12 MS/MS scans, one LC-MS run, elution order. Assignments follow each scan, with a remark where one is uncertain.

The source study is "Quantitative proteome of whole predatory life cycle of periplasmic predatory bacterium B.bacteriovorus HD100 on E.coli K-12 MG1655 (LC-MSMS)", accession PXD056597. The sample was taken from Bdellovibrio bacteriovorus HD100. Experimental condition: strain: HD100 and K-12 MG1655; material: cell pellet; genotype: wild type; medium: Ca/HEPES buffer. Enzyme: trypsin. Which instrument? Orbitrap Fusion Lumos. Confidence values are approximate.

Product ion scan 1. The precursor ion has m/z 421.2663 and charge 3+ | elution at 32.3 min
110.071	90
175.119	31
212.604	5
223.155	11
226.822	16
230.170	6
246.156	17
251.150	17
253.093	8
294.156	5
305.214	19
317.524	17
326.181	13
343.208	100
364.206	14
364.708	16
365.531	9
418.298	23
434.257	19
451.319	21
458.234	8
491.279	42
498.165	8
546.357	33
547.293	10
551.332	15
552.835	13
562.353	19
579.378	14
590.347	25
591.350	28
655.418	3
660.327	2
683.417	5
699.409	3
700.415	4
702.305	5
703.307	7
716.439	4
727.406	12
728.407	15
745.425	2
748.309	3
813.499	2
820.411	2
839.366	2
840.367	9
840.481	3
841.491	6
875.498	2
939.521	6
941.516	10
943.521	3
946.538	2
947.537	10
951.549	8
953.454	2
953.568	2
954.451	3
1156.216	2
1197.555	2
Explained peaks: -
Plausible peptides: not identified
Measured neutral mass: 1260.777 Da

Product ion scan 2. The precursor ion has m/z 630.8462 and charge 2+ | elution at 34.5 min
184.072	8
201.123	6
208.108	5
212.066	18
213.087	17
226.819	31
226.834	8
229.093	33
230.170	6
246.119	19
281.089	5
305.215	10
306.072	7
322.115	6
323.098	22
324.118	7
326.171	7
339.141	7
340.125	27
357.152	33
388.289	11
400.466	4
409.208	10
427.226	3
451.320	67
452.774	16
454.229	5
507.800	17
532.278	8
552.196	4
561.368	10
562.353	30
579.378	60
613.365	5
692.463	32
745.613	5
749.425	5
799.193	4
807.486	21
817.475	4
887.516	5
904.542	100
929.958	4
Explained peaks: -
Plausible peptides: none found
Measured neutral mass: 1259.678 Da

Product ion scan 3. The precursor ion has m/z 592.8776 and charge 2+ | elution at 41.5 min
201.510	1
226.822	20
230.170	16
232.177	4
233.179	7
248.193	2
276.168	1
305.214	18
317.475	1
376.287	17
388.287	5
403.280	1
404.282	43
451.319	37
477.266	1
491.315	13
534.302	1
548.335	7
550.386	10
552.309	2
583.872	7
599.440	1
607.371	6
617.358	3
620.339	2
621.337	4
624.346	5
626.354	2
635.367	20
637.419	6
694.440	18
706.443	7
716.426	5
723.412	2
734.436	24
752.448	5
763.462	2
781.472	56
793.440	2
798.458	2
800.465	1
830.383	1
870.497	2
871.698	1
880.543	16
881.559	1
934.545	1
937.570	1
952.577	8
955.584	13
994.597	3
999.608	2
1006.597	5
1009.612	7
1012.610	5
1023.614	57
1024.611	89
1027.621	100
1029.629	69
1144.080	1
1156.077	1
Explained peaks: -
Plausible peptides: unidentified
Measured neutral mass: 1183.741 Da

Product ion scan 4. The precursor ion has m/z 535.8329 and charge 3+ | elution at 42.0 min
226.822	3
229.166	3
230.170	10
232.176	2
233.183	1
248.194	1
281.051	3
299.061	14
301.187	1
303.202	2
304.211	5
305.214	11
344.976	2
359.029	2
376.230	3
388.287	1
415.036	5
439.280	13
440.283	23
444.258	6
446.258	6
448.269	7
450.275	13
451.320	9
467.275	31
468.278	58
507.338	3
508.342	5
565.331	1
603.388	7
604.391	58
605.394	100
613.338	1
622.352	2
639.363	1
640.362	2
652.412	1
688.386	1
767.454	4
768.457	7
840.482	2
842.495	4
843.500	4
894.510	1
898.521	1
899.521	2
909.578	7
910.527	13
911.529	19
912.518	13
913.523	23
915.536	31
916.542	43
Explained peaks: -
Plausible peptides: not identified
Measured neutral mass: 1604.477 Da

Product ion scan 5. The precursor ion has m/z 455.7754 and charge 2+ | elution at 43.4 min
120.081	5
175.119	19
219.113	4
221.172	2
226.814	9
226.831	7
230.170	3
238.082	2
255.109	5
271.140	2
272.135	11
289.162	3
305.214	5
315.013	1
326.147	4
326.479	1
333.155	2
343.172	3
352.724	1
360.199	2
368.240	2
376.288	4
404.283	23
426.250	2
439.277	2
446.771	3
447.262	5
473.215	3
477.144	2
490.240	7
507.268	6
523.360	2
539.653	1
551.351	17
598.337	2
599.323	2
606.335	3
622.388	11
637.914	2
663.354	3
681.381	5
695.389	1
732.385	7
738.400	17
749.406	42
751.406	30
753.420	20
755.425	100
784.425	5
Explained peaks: -
Plausible peptides: unidentified
Measured neutral mass: 909.536 Da

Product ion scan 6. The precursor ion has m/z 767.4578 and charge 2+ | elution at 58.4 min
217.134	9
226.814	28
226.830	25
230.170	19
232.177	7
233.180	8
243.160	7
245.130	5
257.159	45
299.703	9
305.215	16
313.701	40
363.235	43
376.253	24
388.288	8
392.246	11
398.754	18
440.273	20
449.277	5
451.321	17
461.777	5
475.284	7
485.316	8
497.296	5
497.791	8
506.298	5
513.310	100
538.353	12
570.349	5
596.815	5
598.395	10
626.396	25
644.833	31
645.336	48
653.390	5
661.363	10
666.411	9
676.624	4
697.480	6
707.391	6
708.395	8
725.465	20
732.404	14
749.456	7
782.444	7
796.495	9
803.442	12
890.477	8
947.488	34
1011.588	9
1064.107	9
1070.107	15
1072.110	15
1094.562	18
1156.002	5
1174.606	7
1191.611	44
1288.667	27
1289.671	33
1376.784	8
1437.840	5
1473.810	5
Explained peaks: -
Plausible peptides: unidentified
Measured neutral mass: 1532.901 Da
Part of the spectrum fits: [TMTpro]-AHIVATNPPFGSAAGTNITR/3 at m/z 767.09, with 513.310 = b2 | 626.396 = b3 | 661.363 = y6 | 725.465 = b4 | 732.404 = y7 | 796.495 = b5 | 803.442 = y8 | 947.488 = y10 | 1011.588 = b7 | 1094.562 = y11 | 1191.611 = y12 | 1288.667 = y13

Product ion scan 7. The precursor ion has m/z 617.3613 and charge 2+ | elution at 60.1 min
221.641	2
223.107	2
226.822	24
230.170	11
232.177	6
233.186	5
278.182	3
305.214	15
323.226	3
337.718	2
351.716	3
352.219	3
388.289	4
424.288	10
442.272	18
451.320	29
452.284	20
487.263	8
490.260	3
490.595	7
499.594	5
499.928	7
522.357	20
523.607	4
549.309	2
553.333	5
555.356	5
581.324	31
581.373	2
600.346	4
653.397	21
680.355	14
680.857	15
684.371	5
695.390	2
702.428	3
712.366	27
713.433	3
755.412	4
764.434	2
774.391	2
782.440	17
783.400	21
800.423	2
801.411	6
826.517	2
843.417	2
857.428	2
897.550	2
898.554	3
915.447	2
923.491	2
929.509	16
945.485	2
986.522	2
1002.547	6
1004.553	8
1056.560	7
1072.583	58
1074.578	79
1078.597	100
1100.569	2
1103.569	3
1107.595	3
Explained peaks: -
Plausible peptides: none found
Measured neutral mass: 1232.708 Da

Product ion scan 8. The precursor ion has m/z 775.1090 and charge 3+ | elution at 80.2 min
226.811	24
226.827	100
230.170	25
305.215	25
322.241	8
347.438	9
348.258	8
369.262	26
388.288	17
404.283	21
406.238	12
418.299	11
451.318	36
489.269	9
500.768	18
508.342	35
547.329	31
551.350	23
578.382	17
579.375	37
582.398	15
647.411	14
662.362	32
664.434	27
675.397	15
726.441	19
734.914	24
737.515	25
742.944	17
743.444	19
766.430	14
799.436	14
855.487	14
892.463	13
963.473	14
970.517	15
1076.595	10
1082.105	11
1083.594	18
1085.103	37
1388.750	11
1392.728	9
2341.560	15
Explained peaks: 451.318 = y1 +K[TMTpro] | 726.441 = y4 +GAF | 855.487 = y5 +E | 737.515 = b1 +[TMTpro]-K[TMTpro] | 369.262 = b1^2 | 734.914 = b8^2 | 799.436 = b9^2 +E | 305.215 = cleaved tag
Plausible peptides:
#1 [TMTpro]-K[TMTpro]MADALTEEGAFK[TMTpro]	0.60
#2 something else	0.40
Measured neutral mass: 2322.305 Da

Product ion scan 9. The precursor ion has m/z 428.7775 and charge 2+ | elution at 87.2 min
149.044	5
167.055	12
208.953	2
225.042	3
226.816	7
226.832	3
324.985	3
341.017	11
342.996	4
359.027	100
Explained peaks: -
Plausible peptides: unknown
Measured neutral mass: 855.540 Da

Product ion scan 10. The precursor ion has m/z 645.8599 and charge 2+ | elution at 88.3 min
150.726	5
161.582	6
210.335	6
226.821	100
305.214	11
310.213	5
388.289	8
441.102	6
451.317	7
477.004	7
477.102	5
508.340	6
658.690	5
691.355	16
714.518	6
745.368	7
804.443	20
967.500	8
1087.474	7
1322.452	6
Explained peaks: -
Plausible peptides: unknown
Measured neutral mass: 1289.705 Da

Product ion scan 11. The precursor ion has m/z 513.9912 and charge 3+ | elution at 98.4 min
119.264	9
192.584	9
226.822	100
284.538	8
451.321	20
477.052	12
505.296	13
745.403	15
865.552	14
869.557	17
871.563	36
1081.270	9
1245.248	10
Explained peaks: -
Plausible peptides: unknown
Measured neutral mass: 1538.952 Da

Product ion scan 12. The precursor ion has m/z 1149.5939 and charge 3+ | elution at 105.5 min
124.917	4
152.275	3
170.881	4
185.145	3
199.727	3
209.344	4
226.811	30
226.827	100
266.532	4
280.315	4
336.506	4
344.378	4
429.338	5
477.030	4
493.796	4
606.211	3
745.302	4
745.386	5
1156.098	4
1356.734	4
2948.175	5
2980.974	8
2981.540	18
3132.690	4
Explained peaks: -
Plausible peptides: none found
Measured neutral mass: 3445.760 Da